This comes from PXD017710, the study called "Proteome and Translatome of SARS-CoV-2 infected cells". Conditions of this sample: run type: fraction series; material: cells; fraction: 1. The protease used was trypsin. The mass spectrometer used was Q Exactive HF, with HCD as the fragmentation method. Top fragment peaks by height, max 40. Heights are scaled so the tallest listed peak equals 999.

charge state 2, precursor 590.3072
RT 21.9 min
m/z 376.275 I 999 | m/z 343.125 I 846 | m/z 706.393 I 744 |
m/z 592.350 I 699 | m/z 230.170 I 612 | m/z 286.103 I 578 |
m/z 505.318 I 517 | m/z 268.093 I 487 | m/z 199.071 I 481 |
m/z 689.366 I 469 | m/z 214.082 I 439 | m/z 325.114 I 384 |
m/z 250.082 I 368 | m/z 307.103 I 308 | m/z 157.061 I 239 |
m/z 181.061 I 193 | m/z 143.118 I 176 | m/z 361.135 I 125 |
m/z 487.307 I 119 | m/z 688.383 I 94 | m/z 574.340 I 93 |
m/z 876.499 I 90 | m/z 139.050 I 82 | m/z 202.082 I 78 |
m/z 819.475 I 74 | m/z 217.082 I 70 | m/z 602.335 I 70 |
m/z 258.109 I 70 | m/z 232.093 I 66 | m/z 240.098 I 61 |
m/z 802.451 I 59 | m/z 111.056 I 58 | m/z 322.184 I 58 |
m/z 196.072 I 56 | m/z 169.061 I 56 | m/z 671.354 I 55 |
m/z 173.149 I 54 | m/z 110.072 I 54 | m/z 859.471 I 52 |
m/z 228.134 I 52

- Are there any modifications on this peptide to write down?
  Yes; acetylation on the N-terminus and a TMT 6/10/11-plex tag on K9.

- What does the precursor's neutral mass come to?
  Multiplying (m/z − 1.00728) by 2 gives a neutral mass of 1178.600 Da.

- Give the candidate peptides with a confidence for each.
  - (+42.01)-SSSGLNSEK(+229.16) (almost certain)

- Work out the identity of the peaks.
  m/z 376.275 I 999 y1 | m/z 343.125 I 846 b4-18 | m/z 706.393 I 744 y4 |
m/z 592.350 I 699 y3 | m/z 230.170 I 612 intact tag | m/z 286.103 I 578 b3-18 |
m/z 505.318 I 517 y2 | m/z 268.093 I 487 unknown | m/z 199.071 I 481 b2-18 |
m/z 689.366 I 469 y4-17 | m/z 214.082 I 439 internal SSG-18 | m/z 325.114 I 384 unknown |
m/z 250.082 I 368 unknown | m/z 307.103 I 308 unknown | m/z 157.061 I 239 unknown |
m/z 181.061 I 193 unknown | m/z 143.118 I 176 unknown | m/z 361.135 I 125 b4 |
m/z 487.307 I 119 y2-18 | m/z 688.383 I 94 y4-18 | m/z 574.340 I 93 y3-18 |
m/z 876.499 I 90 y6 | m/z 139.050 I 82 unknown | m/z 202.082 I 78 internal NS |
m/z 819.475 I 74 y5 | m/z 217.082 I 70 b2 | m/z 602.335 I 70 unknown |
m/z 258.109 I 70 unknown | m/z 232.093 I 66 internal SSG | m/z 240.098 I 61 unknown |
m/z 802.451 I 59 y5-17 | m/z 111.056 I 58 unknown | m/z 322.184 I 58 unknown |
m/z 196.072 I 56 unknown | m/z 169.061 I 56 unknown | m/z 671.354 I 55 unknown |
m/z 173.149 I 54 unknown | m/z 110.072 I 54 unknown | m/z 859.471 I 52 y6-17 |
m/z 228.134 I 52 internal LN

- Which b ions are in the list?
  b2 and b4.

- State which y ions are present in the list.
  y1, y2, y3, y4, y5 and y6.